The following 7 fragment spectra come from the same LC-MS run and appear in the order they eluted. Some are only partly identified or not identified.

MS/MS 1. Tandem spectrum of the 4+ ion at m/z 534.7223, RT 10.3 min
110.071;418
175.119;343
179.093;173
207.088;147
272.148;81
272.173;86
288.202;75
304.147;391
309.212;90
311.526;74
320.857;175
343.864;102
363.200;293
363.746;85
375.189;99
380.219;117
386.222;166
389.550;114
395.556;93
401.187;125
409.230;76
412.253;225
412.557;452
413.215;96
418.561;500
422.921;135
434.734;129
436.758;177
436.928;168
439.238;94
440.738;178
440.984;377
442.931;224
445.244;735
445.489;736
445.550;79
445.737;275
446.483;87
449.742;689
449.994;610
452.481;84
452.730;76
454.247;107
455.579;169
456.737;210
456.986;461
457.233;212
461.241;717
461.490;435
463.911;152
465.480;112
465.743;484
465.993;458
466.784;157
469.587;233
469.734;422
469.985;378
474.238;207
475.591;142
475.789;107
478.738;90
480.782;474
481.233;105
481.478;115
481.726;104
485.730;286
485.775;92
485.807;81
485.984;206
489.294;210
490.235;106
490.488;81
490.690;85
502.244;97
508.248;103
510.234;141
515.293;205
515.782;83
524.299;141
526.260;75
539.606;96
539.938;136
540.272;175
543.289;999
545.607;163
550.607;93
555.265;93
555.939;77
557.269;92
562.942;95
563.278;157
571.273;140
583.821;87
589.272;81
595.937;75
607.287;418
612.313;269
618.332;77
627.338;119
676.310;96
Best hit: not identified
Observed mass: 2134.860 Da

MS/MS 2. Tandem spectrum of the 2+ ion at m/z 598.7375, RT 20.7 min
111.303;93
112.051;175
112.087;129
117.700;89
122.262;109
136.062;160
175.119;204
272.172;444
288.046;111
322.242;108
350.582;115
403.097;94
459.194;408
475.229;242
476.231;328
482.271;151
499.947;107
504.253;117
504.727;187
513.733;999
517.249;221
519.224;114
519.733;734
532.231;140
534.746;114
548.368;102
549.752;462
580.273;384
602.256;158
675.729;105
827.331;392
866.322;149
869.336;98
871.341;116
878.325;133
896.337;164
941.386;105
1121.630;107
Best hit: unassigned
Observed mass: 1195.460 Da

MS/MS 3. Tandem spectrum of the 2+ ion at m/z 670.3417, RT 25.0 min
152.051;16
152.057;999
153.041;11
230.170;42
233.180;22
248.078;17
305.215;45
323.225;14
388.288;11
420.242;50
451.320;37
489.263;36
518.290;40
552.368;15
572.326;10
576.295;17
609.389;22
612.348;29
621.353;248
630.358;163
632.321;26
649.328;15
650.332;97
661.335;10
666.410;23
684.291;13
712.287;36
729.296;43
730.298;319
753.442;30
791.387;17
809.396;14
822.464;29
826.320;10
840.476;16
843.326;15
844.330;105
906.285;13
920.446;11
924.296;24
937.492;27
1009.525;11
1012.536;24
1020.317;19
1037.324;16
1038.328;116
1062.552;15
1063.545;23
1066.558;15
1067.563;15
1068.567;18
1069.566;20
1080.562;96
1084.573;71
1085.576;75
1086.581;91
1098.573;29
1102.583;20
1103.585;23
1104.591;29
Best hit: [+304.2071]-DS[+79.9663]SGGTK[+304.2071] (90%)
PTMs: a TMTpro tag on the N-terminus, phosphorylation on S2 and a TMTpro tag on K7 | Calculated mass: 1338.6678 Da | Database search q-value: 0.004 | From protein: 5'-AMP-activated protein kinase subunit beta-1 (PRKAB1, Q9Y478) | Observed mass: 1338.669 Da
Fragment annotation: y1 +K[+304.2071] (451.320), y2 +T (552.368), y3 +G (609.389), y4 +G (666.410), y5 +S (753.442), y6 +S[+79.9663] (920.446), b1 +[+304.2071]-D (420.242), y6-H3PO4 (822.464), b2-H3PO4 (489.263), b3-H3PO4 (576.295), b6-H3PO4 (791.387), p-H3PO4++ (621.353), p-H2O++ (661.335), intact tag (305.215)

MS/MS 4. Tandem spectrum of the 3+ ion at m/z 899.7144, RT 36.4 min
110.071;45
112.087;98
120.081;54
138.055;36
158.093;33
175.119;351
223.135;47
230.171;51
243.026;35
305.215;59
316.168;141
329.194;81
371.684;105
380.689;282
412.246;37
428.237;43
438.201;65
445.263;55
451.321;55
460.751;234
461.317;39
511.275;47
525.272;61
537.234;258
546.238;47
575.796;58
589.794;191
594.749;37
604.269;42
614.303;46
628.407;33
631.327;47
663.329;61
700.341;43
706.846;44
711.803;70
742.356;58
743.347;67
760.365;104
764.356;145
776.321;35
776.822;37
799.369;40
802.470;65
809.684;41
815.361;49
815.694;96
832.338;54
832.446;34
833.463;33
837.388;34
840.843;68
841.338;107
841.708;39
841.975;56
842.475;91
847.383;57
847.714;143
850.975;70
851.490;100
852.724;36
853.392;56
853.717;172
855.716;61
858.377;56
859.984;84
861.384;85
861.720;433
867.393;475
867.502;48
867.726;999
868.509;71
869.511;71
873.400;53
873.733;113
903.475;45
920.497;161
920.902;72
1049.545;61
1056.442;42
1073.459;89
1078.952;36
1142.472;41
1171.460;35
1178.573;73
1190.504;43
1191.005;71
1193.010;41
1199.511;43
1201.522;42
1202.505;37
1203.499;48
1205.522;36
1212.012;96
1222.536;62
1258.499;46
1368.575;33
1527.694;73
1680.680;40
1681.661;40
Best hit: no peptide assigned
Observed mass: 2696.121 Da

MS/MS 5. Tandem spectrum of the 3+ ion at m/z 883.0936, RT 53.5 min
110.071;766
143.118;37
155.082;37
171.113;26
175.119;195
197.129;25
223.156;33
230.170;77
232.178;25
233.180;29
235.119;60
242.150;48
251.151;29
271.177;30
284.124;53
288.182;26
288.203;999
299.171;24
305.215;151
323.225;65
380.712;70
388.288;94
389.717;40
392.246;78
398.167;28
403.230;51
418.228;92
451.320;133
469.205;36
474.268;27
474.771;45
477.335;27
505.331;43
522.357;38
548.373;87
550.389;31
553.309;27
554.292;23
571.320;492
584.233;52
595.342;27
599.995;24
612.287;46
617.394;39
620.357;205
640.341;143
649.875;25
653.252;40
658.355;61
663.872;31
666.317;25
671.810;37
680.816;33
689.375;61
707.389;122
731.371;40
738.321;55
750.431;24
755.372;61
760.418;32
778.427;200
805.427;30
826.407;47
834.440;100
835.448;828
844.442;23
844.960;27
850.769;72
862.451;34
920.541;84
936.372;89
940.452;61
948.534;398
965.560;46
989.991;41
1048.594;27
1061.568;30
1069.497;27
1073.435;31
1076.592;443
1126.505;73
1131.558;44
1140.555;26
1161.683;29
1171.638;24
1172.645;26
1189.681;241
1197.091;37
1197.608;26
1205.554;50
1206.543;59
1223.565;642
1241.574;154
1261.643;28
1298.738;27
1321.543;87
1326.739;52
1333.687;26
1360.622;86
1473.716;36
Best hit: unassigned
Observed mass: 2646.259 Da

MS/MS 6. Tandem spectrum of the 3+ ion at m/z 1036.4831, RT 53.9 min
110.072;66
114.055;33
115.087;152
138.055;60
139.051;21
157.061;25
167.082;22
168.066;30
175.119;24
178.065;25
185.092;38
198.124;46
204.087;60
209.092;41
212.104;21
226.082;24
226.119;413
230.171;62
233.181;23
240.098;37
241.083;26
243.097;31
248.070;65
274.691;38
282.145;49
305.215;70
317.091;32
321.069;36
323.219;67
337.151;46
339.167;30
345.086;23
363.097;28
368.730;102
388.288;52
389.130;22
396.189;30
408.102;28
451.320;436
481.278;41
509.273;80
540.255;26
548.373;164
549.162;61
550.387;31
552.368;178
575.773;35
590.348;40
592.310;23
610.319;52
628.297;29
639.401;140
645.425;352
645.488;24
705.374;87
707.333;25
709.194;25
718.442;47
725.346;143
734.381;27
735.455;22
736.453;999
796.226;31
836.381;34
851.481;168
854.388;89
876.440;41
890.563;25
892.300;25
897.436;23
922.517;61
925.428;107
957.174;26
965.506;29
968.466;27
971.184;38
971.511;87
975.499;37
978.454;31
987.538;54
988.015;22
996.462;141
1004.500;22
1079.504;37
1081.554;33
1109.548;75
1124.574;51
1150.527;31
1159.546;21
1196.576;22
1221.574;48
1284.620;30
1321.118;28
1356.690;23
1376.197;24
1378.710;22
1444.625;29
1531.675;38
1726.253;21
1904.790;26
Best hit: [+42.0106]-AEPQPPSGGLTDEAALSC[+57.0215]C[+57.0215]SDADPSTK[+304.2071] (90%)
PTMs: acetylation on the N-terminus, carbamidomethylation on C18, carbamidomethylation on C19 and a TMTpro tag on K27 | Calculated mass: 3106.4032 Da | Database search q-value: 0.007 | From protein: Lactoylglutathione lyase (GLO1, Q04760) | Observed mass: 3106.427 Da
Fragment annotation: y1 +K[+304.2071] (451.320), y2 +T (552.368), y3 +S (639.401), y4 +P (736.453), y4++ (368.730), y5 +D (851.481), y6 +A (922.517), y8 +SD (1124.574), y10 +C[+57.0215]C[+57.0215] (1444.625), y11 +S (1531.675), b1 +[+42.0106]-A (114.055), b2 +E (243.097), y4-H2O (718.442), internal-PPS (282.145), internal-PPSG (339.167), internal-C[+57.0215]SD-H2O (345.086), internal-C[+57.0215]SD (363.097), internal-SDAD (389.130), internal-PPSGG (396.189), internal-SC[+57.0215]C[+57.0215] (408.102), internal-PPSGGL (509.273), intact tag (305.215)

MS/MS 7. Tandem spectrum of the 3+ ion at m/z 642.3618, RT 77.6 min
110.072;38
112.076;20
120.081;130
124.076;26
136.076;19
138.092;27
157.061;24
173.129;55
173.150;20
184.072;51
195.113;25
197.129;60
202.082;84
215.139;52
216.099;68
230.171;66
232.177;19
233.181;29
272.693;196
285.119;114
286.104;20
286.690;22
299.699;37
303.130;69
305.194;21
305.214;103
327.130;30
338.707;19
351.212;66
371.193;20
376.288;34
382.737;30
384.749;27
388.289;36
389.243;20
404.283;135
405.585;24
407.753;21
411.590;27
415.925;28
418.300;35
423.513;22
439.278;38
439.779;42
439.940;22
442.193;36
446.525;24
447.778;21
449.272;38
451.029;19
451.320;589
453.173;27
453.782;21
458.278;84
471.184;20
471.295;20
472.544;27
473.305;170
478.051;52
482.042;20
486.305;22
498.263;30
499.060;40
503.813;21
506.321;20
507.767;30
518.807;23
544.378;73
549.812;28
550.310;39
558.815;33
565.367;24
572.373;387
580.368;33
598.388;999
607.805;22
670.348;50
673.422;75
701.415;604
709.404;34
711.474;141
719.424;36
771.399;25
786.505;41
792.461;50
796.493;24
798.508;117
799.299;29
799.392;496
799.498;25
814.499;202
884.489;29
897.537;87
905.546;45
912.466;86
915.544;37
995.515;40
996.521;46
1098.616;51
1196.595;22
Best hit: [+304.2071]-VS[+79.9663]VELTNSLFK[+304.2071] (99%)
PTMs: a TMTpro tag on the N-terminus, phosphorylation on S2 and a TMTpro tag on K11 | Calculated mass: 1924.0568 Da | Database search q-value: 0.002 | From protein: Junction plakoglobin (JUP, P14923) | Observed mass: 1924.064 Da
Fragment annotation: y1 +K[+304.2071] (451.320), y2 +F (598.388), y2++ (299.699), y3 +L (711.474), y4 +S (798.508), b1 +[+304.2071]-V (404.283), b3 +S[+79.9663]V (670.348), b4 +E (799.392), b5 +L (912.466), y5-H2O++ (447.778), b2-H3PO4 (473.305), b3-H3PO4 (572.373), b4-H3PO4 (701.415), b5-H3PO4 (814.499), b6-H3PO4 (915.544), b6-H2O (995.515), b8-H2O (1196.595), a1 (376.288), a4 (771.399), internal-NS-H2O (184.072), internal-LT-H2O (197.129), internal-NS (202.082), internal-LT (215.139), internal-TN (216.099), internal-TNS-H2O (285.119), internal-TNS (303.130), imm(F) (120.081), intact tag (305.214), b6-H2O M+1 (996.521)

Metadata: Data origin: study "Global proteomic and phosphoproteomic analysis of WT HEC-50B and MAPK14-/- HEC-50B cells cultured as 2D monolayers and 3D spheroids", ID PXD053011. The sample analysed here came from Homo sapiens. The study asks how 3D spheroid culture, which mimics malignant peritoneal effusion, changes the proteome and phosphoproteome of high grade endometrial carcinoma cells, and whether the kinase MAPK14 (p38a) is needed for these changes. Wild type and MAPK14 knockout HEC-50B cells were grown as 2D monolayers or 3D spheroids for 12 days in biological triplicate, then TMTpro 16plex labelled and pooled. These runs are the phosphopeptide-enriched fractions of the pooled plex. Recorded for this sample: strain: HEC-50B; material: cells; time: 12 days culture; extract: phosphopeptides (Fe-NTA enrichment); mixed conditions: wild type and MAPK14 knockout, 2D monolayer and 3D spheroid; fraction: 3. The protease here was trypsin. Instrument: Orbitrap Exploris 480; fragmentation: HCD.